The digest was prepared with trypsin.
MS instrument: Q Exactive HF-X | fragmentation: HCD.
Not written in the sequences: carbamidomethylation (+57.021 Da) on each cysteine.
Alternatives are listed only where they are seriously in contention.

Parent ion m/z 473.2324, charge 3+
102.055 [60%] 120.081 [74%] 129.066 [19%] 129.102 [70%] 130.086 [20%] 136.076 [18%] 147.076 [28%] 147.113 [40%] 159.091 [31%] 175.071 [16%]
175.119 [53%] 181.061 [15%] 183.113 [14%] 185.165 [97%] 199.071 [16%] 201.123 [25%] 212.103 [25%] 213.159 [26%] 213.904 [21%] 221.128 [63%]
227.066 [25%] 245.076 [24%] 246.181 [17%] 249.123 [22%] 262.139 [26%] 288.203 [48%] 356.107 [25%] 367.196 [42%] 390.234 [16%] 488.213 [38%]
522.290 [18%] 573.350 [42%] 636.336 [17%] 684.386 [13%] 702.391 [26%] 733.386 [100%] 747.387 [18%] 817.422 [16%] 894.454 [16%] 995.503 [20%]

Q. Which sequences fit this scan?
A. SSTFTFDELKDK [high]

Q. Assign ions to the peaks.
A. E immonium 102.06, F immonium 120.08, y1-H2O 129.10, y1-NH3 130.09, a2 147.08, y1 147.11, b2 175.07, y2 262.14, y3 390.23, y6 747.39, y7 894.45, y8 995.50

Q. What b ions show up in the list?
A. b2.